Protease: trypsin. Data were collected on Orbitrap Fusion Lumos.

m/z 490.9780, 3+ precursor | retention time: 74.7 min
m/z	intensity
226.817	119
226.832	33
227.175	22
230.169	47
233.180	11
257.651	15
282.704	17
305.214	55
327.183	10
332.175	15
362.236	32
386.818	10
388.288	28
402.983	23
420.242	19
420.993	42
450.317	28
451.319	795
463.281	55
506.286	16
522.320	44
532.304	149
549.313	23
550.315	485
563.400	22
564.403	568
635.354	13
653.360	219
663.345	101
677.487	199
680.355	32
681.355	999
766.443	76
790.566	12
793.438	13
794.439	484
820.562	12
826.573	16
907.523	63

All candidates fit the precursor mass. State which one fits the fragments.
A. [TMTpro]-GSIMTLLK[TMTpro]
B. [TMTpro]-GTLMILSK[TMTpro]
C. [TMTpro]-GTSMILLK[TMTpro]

(C)
The number of matched b and y ions is 7 for A, 3 for B and 11 for C.

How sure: 0.99
Assigned peaks: int IL (227.175); y2 2+ (282.704); whole tag (305.214); b1 (362.236); y1 (451.319); b2 (463.281); a3 (522.320); b3-H2O (532.304); b3 (550.315); y2 (564.403); a4 (653.360); b4-H2O (663.345); y3 (677.487); b4 (681.355); a5 (766.443); y4 (790.566); b5 (794.439); b6 (907.523)